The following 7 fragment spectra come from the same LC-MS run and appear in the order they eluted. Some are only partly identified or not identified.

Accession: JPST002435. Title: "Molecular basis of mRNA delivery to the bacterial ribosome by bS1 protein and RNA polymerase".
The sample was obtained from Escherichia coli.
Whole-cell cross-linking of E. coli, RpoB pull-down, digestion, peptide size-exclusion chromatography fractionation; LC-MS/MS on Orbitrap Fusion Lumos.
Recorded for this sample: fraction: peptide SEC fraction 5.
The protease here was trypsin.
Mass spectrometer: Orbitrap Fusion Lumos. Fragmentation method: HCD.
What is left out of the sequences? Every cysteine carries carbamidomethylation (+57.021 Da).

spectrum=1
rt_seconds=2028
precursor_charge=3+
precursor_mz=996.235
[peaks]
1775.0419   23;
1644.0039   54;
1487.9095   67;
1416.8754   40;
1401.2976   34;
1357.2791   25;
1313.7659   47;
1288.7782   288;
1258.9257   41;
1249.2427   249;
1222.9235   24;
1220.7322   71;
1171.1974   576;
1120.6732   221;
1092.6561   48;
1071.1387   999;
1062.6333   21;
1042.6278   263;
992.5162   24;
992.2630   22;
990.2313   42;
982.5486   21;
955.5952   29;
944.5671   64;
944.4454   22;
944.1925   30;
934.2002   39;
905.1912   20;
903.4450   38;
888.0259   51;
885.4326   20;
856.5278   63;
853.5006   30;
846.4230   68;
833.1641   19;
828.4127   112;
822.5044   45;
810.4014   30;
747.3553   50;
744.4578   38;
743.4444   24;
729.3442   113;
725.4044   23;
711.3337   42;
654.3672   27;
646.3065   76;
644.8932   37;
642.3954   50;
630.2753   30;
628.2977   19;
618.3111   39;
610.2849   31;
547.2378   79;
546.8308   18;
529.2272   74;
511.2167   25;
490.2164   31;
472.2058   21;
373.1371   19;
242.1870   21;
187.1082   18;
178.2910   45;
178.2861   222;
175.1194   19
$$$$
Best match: VSSSEGVTVGPVLMGVAKPVHVLTPIASVR, 0.99
Intensity explained: 85%
Bond coverage: 21 of 29
Peaks accounted for: y1 175.1194; y6 642.3954; y7 743.4444; y8 856.5278; y9 955.5952; y10 1092.6561; y10++ 546.8308; y12 1288.7782; y12++ 644.8932; y13 1416.8754; y14 1487.9095; y14++ 744.4578; y16 1644.0039; y16++ 822.5044; y17 1775.0419; y17++ 888.0259; y18++ 944.5671; y20++ 1042.6278; y21++ 1071.1387; y22++ 1120.6732; y23++ 1171.1974; y24++ 1220.7322; y25++ 1249.2427; y26++ 1313.7659; y27++ 1357.2791; y27+++ 905.1912; y28+++ 934.2002; b2 187.1082; b5 490.2164; b6 547.2378; b7 646.3065; b8 747.3553; b9 846.4230; b10 903.4450; y21-NH3++ 1062.6333; b5-H2O 472.2058; b6-H2O 529.2272; b7-H2O 628.2977; b8-H2O 729.3442; b9-H2O 828.4127; b10-H2O 885.4326; a7 618.3111; prec-H2O+++ 990.2313

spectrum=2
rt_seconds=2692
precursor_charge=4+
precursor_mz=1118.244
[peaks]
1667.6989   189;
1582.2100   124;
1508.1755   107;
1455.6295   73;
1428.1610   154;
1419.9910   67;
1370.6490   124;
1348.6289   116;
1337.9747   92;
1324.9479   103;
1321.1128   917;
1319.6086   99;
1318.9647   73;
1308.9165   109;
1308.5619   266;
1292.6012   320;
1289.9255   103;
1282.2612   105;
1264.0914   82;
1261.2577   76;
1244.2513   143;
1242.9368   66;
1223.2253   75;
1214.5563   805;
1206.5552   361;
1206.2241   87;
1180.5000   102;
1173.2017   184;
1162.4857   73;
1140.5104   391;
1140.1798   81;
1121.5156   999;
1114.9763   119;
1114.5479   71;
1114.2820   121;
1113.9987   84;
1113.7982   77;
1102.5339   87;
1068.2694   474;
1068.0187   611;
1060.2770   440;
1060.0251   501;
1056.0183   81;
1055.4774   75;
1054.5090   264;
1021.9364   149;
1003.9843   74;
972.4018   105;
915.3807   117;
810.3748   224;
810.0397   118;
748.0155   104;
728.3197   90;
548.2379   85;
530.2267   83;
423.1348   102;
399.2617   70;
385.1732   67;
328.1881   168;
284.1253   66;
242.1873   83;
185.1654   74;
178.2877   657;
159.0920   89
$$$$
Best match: GPETYGNCSTLQFCDVGGVWPVAIGHPCYGCNEEGIGFHK, 0.90
Intensity explained: 43%
Bond coverage: 14 of 39
Peaks accounted for: y14 1667.6989; y20++ 1121.5156; y20+++ 748.0155; y21++ 1214.5563; y21+++ 810.0397; y22++ 1264.0914; y23++ 1292.6012; y24++ 1321.1128; y25++ 1370.6490; y26++ 1428.1610; y27++ 1508.1755; b3 284.1253; b4 385.1732; b5 548.2379; b11 1180.5000; b12 1308.5619; b13 1455.6295; b5-H2O 530.2267; b11-H2O 1162.4857; prec-NH3++++ 1113.9987; internal FCD 423.1348; W immonium 159.0920; y21+++ 13C 810.3748

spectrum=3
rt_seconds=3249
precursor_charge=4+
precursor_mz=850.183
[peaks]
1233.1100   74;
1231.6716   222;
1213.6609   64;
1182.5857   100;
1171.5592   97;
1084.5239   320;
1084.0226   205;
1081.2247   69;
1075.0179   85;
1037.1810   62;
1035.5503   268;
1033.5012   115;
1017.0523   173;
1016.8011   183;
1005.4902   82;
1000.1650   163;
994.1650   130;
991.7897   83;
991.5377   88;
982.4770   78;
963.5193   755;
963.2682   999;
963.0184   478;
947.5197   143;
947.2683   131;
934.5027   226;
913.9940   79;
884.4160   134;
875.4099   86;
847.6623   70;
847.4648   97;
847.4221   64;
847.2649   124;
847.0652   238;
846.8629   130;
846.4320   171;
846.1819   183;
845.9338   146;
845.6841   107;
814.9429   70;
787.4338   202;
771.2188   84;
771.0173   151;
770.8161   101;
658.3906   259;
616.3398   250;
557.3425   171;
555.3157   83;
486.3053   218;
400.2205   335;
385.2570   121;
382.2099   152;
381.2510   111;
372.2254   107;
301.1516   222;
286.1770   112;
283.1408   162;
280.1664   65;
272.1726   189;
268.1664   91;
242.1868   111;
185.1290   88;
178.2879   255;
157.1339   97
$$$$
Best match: GATAVPGFIDAHLHIESSMMTPVTFETATLPR, 0.90
Intensity explained: 45%
Bond coverage: 12 of 31
Peaks accounted for: y2 272.1726; y3 385.2570; y4 486.3053; y5 557.3425; y6 658.3906; y7 787.4338; y8 934.5027; y9 1035.5503; y11 1231.6716; y11++ 616.3398; y27+++ 1000.1650; b4 301.1516; b5 400.2205; b20++ 1033.5012; b21++ 1084.0226; y11-H2O 1213.6609; b4-H2O 283.1408; b5-H2O 382.2099; b21-H2O++ 1075.0179; a5 372.2254; prec-H2O++++ 845.6841; internal AVP 268.1664; internal ATL 286.1770; prec-H2O++++ 13C 845.9338; prec-H2O++++ 13C2 846.1819; prec-H2O++++ 13C3 846.4320; b21++ 13C 1084.5239

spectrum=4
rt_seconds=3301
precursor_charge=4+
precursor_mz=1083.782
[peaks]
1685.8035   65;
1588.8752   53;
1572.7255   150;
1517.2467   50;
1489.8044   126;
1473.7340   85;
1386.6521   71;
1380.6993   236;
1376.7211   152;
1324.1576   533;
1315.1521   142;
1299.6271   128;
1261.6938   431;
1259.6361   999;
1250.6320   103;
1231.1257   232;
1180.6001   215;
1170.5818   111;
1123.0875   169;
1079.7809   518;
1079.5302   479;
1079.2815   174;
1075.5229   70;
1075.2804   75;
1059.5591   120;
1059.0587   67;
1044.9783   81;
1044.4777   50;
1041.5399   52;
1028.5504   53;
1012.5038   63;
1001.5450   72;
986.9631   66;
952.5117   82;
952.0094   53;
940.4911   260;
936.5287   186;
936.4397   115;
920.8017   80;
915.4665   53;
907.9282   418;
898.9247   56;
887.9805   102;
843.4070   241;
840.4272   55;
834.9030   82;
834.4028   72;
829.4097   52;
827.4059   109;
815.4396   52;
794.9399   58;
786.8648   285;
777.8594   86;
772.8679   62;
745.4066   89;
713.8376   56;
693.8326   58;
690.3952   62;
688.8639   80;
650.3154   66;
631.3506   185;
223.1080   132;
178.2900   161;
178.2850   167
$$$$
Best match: SYPQHTIITEESGELEGTDQDVQWVIDPLDGTTNFIKR, 0.99
Intensity explained: 90%
Bond coverage: 21 of 37
Peaks accounted for: y8 936.5287; y11 1261.6938; y11++ 631.3506; y12 1376.7211; y12++ 688.8639; y13 1489.8044; y13++ 745.4066; y14 1588.8752; y14++ 794.9399; y15++ 887.9805; y16++ 952.0094; y17++ 1001.5450; y18++ 1059.0587; y19++ 1123.0875; y20++ 1180.6001; y21++ 1231.1257; y22++ 1259.6361; y23++ 1324.1576; y24++ 1380.6993; y24+++ 920.8017; y26++ 1473.7340; y27++ 1517.2467; b7 827.4059; b8 940.4911; b9 1041.5399; b10 1170.5818; b11 1299.6271; b11++ 650.3154; b12 1386.6521; b12++ 693.8326; b14 1572.7255; b14++ 786.8648; b15 1685.8035; b15++ 843.4070; b16++ 907.9282; b17++ 936.4397; b18++ 986.9631; b19++ 1044.4777; y22-H2O++ 1250.6320; y23-H2O++ 1315.1521; b14-H2O++ 777.8594; b15-H2O++ 834.4028; b16-H2O++ 898.9247; a2 223.1080; prec-H2O++++ 1079.2815; prec-NH3++++ 1079.5302; internal PQHTII 690.3952; b15-H2O++ 13C 834.9030; y16++ 13C 952.5117; b19++ 13C 1044.9783; y18++ 13C 1059.5591; prec-NH3++++ 13C 1079.7809

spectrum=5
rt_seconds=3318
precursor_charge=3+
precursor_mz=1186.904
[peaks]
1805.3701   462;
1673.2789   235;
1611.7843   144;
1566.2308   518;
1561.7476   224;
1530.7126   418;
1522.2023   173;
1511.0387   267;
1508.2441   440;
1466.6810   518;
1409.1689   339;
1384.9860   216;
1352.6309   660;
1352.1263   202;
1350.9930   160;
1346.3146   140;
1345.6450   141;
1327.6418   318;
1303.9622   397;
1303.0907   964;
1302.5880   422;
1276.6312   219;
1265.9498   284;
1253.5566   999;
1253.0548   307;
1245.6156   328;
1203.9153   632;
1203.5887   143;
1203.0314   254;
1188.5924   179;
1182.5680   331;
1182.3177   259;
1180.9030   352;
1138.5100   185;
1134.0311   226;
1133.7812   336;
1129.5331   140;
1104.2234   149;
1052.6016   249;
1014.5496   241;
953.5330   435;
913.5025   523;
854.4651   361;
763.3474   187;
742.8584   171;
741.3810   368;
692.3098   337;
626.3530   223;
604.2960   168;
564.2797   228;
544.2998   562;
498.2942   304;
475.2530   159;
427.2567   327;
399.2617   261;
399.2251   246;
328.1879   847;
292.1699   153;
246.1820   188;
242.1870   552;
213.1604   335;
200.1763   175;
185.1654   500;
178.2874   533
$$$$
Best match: LVDVAQDLVVTEDDCGTHEGIMM(ox)TPVIEGGDVK, 0.45 / LVDVAQDLVVTEDDCGTHEGIM(ox)MTPVIEGGDVK, 0.40
Too few site-determining ions to place the modification firmly.
Peaks accounted for under the best match: y2 246.1820; y5 475.2530; y6 604.2960; y9 913.5025; y10 1014.5496; b2 213.1604; b3 328.1879; b4 427.2567; b5 498.2942; b6 626.3530; b7 741.3810; b8 854.4651; b9 953.5330; b10 1052.6016; b21++ 1134.0311; y28-H2O++ 1522.2023; a2 185.1654; a4 399.2617; prec-H2O+++ 1180.9030; internal VIEG 399.2251

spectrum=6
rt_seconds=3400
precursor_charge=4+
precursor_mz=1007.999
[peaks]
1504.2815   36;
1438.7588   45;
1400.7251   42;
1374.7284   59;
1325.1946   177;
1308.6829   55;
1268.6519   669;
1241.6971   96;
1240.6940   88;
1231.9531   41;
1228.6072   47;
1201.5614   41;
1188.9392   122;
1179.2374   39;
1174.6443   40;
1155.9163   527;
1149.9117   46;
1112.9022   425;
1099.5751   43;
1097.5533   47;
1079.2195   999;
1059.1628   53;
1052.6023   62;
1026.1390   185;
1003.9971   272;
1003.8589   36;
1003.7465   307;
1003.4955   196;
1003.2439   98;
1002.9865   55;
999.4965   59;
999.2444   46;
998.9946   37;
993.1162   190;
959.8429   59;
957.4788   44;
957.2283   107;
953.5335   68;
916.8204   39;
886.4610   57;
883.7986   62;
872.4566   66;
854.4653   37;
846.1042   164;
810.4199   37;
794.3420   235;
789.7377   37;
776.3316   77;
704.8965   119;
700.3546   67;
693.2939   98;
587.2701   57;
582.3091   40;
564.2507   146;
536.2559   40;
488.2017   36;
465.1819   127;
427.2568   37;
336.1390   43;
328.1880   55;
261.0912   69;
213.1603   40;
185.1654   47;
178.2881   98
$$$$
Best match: GFMEVETPMMQVIPGGAAARPFITHHNALDLDMYLR, 0.90
Intensity explained: 71%
Bond coverage: 12 of 35
Peaks accounted for: y4 582.3091; y6 810.4199; y23++ 1268.6519; y23+++ 846.1042; y24++ 1325.1946; y24+++ 883.7986; y25++ 1374.7284; y25+++ 916.8204; y26++ 1438.7588; y27++ 1504.2815; y29+++ 1079.2195; y30+++ 1112.9022; y31+++ 1155.9163; y32+++ 1188.9392; y33+++ 1231.9531; b3 336.1390; b4 465.1819; b5 564.2507; b6 693.2939; b7 794.3420; b7-H2O 776.3316; a5 536.2559; prec-H2O++++ 1003.4955; prec-NH3++++ 1003.7465; internal VI-CO 185.1654; internal VI 213.1603; internal ME 261.0912; internal PMMQ 488.2017; internal PMMQV 587.2701; internal PMMQVI 700.3546; prec-NH3++++ 13C 1003.9971

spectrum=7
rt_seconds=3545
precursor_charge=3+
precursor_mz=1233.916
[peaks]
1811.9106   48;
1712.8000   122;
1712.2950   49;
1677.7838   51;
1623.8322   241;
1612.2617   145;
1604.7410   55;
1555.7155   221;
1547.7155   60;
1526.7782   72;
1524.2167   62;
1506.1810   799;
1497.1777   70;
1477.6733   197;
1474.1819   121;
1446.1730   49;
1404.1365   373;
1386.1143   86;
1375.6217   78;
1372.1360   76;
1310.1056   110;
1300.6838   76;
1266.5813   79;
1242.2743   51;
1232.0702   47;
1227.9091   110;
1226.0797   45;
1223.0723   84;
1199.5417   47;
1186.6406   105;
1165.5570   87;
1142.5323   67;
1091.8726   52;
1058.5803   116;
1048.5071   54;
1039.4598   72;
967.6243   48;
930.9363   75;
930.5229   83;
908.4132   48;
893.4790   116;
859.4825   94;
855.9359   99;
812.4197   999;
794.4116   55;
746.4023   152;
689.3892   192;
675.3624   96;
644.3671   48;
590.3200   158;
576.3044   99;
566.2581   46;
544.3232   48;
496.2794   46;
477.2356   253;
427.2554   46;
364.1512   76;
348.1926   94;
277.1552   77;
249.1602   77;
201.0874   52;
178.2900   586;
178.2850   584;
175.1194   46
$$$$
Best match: IYAELVGFGMSSDAYHM(ox)TSPPENGAGAALAMANALR, 0.99
Intensity explained: 71%
Bond coverage: 25 of 35
Peaks accounted for: y1 175.1194; y5 544.3232; y6 675.3624; y8 859.4825; y9 930.5229; y11 1058.5803; y13 1186.6406; y14 1300.6838; y16 1526.7782; y17 1623.8322; y17++ 812.4197; y18++ 855.9359; y19 1811.9106; y21++ 1048.5071; y23++ 1165.5570; y24++ 1223.0723; y25++ 1266.5813; y26++ 1310.1056; y27++ 1375.6217; y28++ 1404.1365; y30++ 1506.1810; y31++ 1555.7155; y32++ 1612.2617; y34++ 1712.2950; b2 277.1552; b3 348.1926; b4 477.2356; b5 590.3200; b6 689.3892; b8 893.4790; b15 1604.7410; b29++ 1477.6733; y28-CH4SO++ 1372.1360; y30-CH4SO++ 1474.1819; y30-H2O++ 1497.1777; a2 249.1602; prec-H2O+++ 1227.9091; internal AE 201.0874; internal YAE 364.1512; internal PPENGA 566.2581; y34++ 13C 1712.8000